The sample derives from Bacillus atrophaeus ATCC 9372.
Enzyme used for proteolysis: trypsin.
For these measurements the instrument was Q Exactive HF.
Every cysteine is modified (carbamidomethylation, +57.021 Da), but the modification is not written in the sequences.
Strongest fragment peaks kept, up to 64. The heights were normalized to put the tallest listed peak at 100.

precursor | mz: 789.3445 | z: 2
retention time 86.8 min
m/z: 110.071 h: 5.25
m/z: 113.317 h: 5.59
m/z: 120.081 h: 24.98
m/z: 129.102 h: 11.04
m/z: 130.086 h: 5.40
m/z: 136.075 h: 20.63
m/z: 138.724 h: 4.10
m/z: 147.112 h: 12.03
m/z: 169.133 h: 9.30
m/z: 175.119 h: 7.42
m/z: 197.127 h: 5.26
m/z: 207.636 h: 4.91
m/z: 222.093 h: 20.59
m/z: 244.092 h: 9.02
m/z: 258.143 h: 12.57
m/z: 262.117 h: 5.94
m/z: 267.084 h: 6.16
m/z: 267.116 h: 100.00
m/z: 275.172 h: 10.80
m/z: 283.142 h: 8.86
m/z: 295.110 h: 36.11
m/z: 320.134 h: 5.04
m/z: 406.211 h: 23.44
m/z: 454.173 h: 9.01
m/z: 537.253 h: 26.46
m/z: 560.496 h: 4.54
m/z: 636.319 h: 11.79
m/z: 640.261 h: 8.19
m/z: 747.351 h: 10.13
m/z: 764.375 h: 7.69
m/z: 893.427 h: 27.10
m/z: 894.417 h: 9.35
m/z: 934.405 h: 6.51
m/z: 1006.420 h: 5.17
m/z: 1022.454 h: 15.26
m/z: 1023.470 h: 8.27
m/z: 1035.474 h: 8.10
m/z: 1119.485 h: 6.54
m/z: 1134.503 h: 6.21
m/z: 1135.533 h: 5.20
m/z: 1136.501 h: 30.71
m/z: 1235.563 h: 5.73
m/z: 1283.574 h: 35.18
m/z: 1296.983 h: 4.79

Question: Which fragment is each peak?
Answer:
120.081  F immonium
129.102  y1-H2O
130.086  y1-NH3
136.075  Y immonium
147.112  y1
244.092  int(NE)
258.143  y2-NH3
262.117  int(FN)
267.116  a2
275.172  y2
295.110  b2
406.211  y3
537.253  y4
636.319  y5
747.351  y6-NH3
764.375  y6
893.427  y7
1022.454  y8
1119.485  y9-NH3
1136.501  y9
1283.574  y10

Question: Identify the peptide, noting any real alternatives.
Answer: MYFNEEQVMMQK [0.99]